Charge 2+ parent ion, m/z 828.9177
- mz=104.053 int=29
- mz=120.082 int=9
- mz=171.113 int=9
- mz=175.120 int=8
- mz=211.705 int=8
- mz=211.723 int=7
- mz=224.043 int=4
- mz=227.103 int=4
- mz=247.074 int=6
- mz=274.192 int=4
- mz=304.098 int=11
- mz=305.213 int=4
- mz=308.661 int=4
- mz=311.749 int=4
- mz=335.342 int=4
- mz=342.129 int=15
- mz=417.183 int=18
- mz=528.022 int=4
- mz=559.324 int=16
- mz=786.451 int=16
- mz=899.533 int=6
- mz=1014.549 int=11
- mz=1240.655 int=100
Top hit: LGMDPEDINIGEVVR
P(correct): 99%
Other possibilities: nothing close
PTMs: none | Explained intensity: 84% | Cleavages seen: 8 of 14 | From protein: HTH-type transcriptional regulator NsrR (nsrR, O07573) | Species: Bacillus subtilis | Neutral mass: 1655.821 Da | Order not fixed by the main ion series: L1-G2, M3-D4, P5-E6, N9-I10, G11-V13
Matched peaks: 1240.655 is y11; 104.053 is immonium M; 417.183 is b4; 786.451 is y7; 559.324 is y5; 342.129 is DPE internal; 1014.549 is y9; 304.098 is GMD internal; 171.113 is b2; 175.120 is y1; 899.533 is y8; 247.074 is MD internal; 227.103 is PE internal; 274.192 is y2

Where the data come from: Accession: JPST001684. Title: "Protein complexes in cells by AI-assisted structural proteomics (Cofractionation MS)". Origin (species): Bacillus subtilis subsp. subtilis str. 168. Experimental condition: strain: 168. Enzymatic digestion was performed using trypsin. Tandem mass spectra were obtained on Q Exactive.